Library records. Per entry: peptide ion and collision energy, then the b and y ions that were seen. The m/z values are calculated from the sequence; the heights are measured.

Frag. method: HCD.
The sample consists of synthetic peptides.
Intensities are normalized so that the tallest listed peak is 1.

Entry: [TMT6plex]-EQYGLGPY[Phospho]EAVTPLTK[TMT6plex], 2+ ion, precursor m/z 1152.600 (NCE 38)
359.2128 / 0.44 b1
376.2757 / 0.43 y1
477.3234 / 0.38 y2
487.2714 / 0.52 b2
590.4075 / 0.04 y3
650.3347 / 0.29 b3
687.4603 / 1.00 y4
707.3562 / 0.55 b4
788.5079 / 0.34 y5
820.4402 / 0.44 b5
877.4617 / 0.27 b6
887.5764 / 0.08 y6
958.6135 / 0.08 y7
974.5145 / 0.01 b7
1087.6560 / 0.03 y8
1217.5441 / 0.01 b8
1346.5867 / 0.04 b9
1417.6238 / 0.04 b10
1427.7385 / 0.02 y10
1484.7599 / 0.04 y11
1516.6923 / 0.03 b11
1654.8655 / 0.02 y13

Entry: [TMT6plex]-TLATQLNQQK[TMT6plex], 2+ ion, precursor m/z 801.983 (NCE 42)
331.2179 / 1.00 b1
376.2757 / 0.50 y1
444.3019 / 0.74 b2
504.3343 / 0.31 y2
515.3391 / 0.74 b3
616.3867 / 0.45 b4
632.3929 / 0.18 y3
744.4453 / 0.47 b5
746.4358 / 0.26 y4
857.5294 / 0.16 b6
859.5199 / 0.13 y5
971.5723 / 0.14 b7
987.5784 / 0.05 y6
1088.6261 / 0.06 y7
1099.6309 / 0.06 b8
1159.6632 / 0.04 y8
1227.6895 / 0.01 b9
1272.7473 / 0.02 y9

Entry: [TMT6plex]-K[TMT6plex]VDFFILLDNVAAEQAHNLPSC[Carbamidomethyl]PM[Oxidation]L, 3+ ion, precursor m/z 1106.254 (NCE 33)
279.1373 / 0.14 y2
376.1901 / 1.00 y3
401.2654 / 0.17 b3(2+)
474.7996 / 0.03 b4(2+)
536.2207 / 0.11 y4
548.3338 / 0.27 b5(2+)
587.4281 / 0.06 b1
604.8758 / 0.56 b6(2+)
661.4178 / 0.65 b7(2+)
717.9599 / 0.19 b8(2+)
720.3055 / 0.38 y6
775.4733 / 0.59 b9(2+)
801.5234 / 0.12 b3
832.4948 / 0.53 b10(2+)
882.0290 / 0.28 b11(2+)
917.5476 / 0.16 b12(2+)
948.5919 / 0.04 b4
953.0662 / 0.07 b13(2+)
1017.5874 / 0.05 b14(2+)
1081.6167 / 0.04 b15(2+)
1095.6603 / 0.09 b5
1117.1353 / 0.07 b16(2+)
1185.6647 / 0.05 b17(2+)
1208.7444 / 0.10 b6
1242.6862 / 0.29 b18(2+)
1299.2283 / 0.27 b19(2+)
1321.8284 / 0.07 b7
1434.9125 / 0.04 b8
1549.9395 / 0.05 b9
1554.7040 / 0.04 y14

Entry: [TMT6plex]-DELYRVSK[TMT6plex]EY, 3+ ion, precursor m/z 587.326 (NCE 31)
182.0812 / 0.01 y1
345.1971 / 0.01 b1
453.7478 / 0.01 b5(2+)
474.2397 / 0.01 b2
505.7953 / 0.01 y6(2+)
546.7980 / 0.01 b7(2+)
587.3238 / 1.00 b3
643.8690 / 0.01 y8(2+)
668.3817 / 0.01 y3
708.3903 / 0.01 y9(2+)
750.3871 / 0.01 b4
755.4137 / 0.01 y4
854.4821 / 0.01 y5

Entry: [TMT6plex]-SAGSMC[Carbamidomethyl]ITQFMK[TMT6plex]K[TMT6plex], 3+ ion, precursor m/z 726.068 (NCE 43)
317.2022 / 0.46 b1
367.2704 / 0.05 y2(2+)
376.2757 / 1.00 y1
388.2393 / 0.26 b2
432.7907 / 0.07 y3(2+)
445.2608 / 0.29 b3
506.3249 / 0.09 y4(2+)
532.2928 / 0.67 b4
570.3542 / 0.06 y5(2+)
620.8781 / 0.09 y6(2+)
663.3333 / 0.47 b5
677.4200 / 0.06 y7(2+)
733.5336 / 0.13 y2
757.4354 / 0.05 y8(2+)
822.9556 / 0.03 y9(2+)
823.3640 / 0.49 b6
864.5741 / 0.15 y3
930.5009 / 0.03 y12(2+)
936.4481 / 0.16 b7
1011.6425 / 0.14 y4
1037.4957 / 0.09 b8
1139.7010 / 0.05 y5
1165.5543 / 0.08 b9
1240.7488 / 0.11 y6
1443.6632 / 0.03 b11

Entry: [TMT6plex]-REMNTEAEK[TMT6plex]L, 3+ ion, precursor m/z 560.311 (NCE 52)
132.1019 / 0.29 y1
193.6393 / 0.68 b1(2+)
258.1606 / 0.57 b2(2+)
323.6808 / 0.16 b3(2+)
380.7023 / 0.48 b4(2+)
386.2713 / 0.64 b1
431.2261 / 0.25 b5(2+)
489.3598 / 1.00 y2
495.7474 / 0.72 b6(2+)
515.3139 / 0.33 b2
531.2660 / 0.17 b7(2+)
618.4024 / 0.41 y3
646.3544 / 0.39 b3
689.4395 / 0.39 y4
760.3973 / 0.30 b4
990.4876 / 0.29 b6
1164.6132 / 0.10 y8
1190.5673 / 0.10 b8

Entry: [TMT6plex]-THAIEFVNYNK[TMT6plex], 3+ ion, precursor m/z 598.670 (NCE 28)
234.6420 / 0.04 b2(2+)
270.1606 / 0.15 b3(2+)
326.7026 / 0.18 b4(2+)
331.2179 / 0.01 b1
376.2757 / 0.17 y1
384.2161 / 0.03 y4(2+)
391.2239 / 1.00 b5(2+)
433.7503 / 0.01 y5(2+)
464.7581 / 0.70 b6(2+)
468.2768 / 0.07 b2
490.3187 / 0.43 y2
514.2924 / 0.11 b7(2+)
539.3139 / 0.15 b3
571.3138 / 0.10 b8(2+)
571.8058 / 0.16 y7(2+)
652.3979 / 0.07 b4
652.8455 / 0.02 b9(2+)
653.3820 / 0.21 y3
767.4249 / 0.26 y4
781.4406 / 0.10 b5
866.4933 / 0.04 y5
928.5090 / 0.05 b6
1013.5618 / 0.01 y6
1027.5774 / 0.03 b7
1142.6044 / 0.02 y7

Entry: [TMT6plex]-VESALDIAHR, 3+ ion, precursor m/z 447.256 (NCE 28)
156.5926 / 0.03 y2(2+)
175.1190 / 0.15 y1
192.1111 / 0.05 y3(2+)
248.6532 / 0.14 y4(2+)
306.1666 / 0.12 y5(2+)
312.1779 / 0.19 y2
329.2386 / 0.05 b1
362.7086 / 0.12 y6(2+)
383.2150 / 0.68 y3
398.2272 / 0.01 y7(2+)
458.2812 / 0.10 b2
496.2990 / 0.38 y4
545.3132 / 0.31 b3
611.3260 / 0.75 y5
616.3503 / 1.00 b4
724.4100 / 0.10 y6
729.4344 / 0.10 b5
844.4614 / 0.32 b6
957.5454 / 0.01 b7
1028.5825 / 0.01 b8

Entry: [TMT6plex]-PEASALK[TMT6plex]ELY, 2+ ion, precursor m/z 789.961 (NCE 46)
182.0812 / 0.03 y1
456.2656 / 0.94 b2
527.3027 / 0.53 b3
578.3605 / 0.13 b7(2+)
614.3347 / 1.00 b4
642.8818 / 0.06 b8(2+)
685.3718 / 0.85 b5
781.4657 / 0.19 y4
798.4559 / 0.41 b6
894.5498 / 0.08 y5
965.5869 / 0.07 y6
1052.6189 / 0.05 y7
1123.6560 / 0.05 y8

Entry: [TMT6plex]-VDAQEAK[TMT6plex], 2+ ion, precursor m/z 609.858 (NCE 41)
329.2386 / 0.36 b1
376.2757 / 0.49 y1
444.2656 / 1.00 b2
447.3128 / 0.51 y2
515.3027 / 0.22 b3
576.3555 / 0.29 y3
643.3613 / 0.33 b4
704.4140 / 0.22 y4
772.4039 / 0.51 b5
775.4511 / 0.52 y5
843.4410 / 0.18 b6
890.4781 / 0.37 y6

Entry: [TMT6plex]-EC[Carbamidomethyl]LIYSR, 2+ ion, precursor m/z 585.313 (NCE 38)
175.1190 / 0.86 y1
262.1510 / 0.14 y2
359.2128 / 0.34 b1
425.2143 / 0.16 y3
519.2435 / 0.62 b2
538.2984 / 0.14 y4
632.3275 / 1.00 b3
651.3824 / 0.09 y5
745.4116 / 0.74 b4
811.4131 / 0.32 y6
908.4749 / 0.19 b5
995.5070 / 0.14 b6

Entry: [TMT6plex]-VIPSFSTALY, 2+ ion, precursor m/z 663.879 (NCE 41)
182.0812 / 0.07 y1
295.1652 / 0.05 y2
329.2386 / 0.31 b1
442.3227 / 0.84 b2
539.3754 / 0.02 b3
626.4075 / 1.00 b4
773.4759 / 0.24 b5
860.5079 / 0.10 b6
961.5556 / 0.08 b7
1032.5928 / 0.03 b8

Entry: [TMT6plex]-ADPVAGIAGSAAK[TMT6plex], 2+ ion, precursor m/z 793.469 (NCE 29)
301.2073 / 0.08 b1
376.2757 / 0.08 y1
416.2343 / 1.00 b2
447.3128 / 0.06 y2
513.2870 / 0.02 b3
518.3500 / 0.04 y3
585.8558 / 0.03 y11(2+)
605.3820 / 0.02 y4
612.3555 / 0.08 b4
643.3693 / 0.02 y12(2+)
662.4034 / 0.10 y5
683.3926 / 0.09 b5
733.4406 / 0.14 y6
740.4140 / 0.06 b6
846.5247 / 0.04 y7
853.4981 / 0.09 b7
903.5461 / 0.12 y8
924.5352 / 0.05 b8
974.5832 / 0.09 y9
981.5566 / 0.01 b9
1068.5887 / 0.02 b10
1073.6516 / 0.02 y10
1139.6259 / 0.03 b11
1170.7043 / 0.77 y11
1210.6630 / 0.04 b12
1285.7313 / 0.06 y12